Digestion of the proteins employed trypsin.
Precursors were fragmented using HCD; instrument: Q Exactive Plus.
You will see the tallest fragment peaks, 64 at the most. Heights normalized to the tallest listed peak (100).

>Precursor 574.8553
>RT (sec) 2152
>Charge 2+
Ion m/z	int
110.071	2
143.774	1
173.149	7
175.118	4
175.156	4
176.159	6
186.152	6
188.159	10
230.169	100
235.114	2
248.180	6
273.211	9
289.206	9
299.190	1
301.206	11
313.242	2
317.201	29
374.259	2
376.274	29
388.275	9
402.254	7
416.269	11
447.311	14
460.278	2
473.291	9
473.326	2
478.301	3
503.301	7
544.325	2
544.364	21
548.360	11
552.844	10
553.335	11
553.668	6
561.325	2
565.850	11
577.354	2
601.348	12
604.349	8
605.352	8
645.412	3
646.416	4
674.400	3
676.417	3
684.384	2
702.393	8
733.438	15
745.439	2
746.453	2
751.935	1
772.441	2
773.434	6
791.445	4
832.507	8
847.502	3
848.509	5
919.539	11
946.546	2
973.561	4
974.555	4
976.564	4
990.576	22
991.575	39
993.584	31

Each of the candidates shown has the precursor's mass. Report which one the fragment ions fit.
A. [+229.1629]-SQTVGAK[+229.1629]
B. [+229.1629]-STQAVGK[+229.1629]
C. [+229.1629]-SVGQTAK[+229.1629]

C - [+229.1629]-SVGQTAK[+229.1629].

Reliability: 99%
Peak annotations:
230.169  tag ion
289.206  a1
317.201  b1
376.274  y1
388.275  a2
416.269  b2
447.311  y2
473.291  b3
548.360  y3
565.850  parent-H2O++
601.348  b4
674.400  a5
676.417  y4
684.384  b5-H2O
702.393  b5
733.438  y5
745.439  a6
773.434  b6
832.507  y6